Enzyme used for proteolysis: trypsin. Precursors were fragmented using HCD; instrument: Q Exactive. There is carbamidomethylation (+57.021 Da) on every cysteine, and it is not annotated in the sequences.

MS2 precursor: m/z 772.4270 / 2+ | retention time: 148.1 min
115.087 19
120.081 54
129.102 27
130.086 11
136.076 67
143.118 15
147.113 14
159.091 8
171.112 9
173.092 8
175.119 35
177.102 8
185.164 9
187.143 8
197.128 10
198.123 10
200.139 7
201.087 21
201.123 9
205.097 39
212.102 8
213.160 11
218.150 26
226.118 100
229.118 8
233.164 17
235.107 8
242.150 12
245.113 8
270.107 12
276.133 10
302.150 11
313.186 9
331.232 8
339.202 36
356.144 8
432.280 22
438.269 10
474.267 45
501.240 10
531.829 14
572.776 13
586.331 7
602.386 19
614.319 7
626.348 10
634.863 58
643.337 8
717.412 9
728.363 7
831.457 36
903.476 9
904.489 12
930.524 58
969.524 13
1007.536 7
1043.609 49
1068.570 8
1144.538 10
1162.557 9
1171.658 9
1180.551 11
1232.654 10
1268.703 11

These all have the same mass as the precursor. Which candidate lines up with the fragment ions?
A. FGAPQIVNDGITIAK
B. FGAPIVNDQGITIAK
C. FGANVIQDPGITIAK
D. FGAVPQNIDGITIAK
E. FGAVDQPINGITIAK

The answer is A, FGAPQIVNDGITIAK. Count the b and y ions that match: 17 for A, 11 for B, 9 for C, 10 for D and 9 for E.

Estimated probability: 99%
Annotation:
147.11: y1
218.15: y2
331.23: y3
432.28: y4
602.39: y6
717.41: y7
831.46: y8
930.52: y9
1043.61: y10
1171.66: y11
586.33: y11 2+
1268.70: y12
634.86: y12 2+
205.10: b2
276.13: b3
501.24: b5
614.32: b6
129.10: y1-H2O
130.09: y1-NH3
200.14: y2-H2O
201.12: y2-NH3
626.35: y12-NH3 2+
177.10: a2
143.12: int. GI-CO
171.11: int. GI
185.16: int. IV-CO
198.12: int. PQ-CO
213.16: int. IV
226.12: int. PQ
242.15: int. QI
339.20: int. PQI
438.27: int. PQIV
120.08: imm F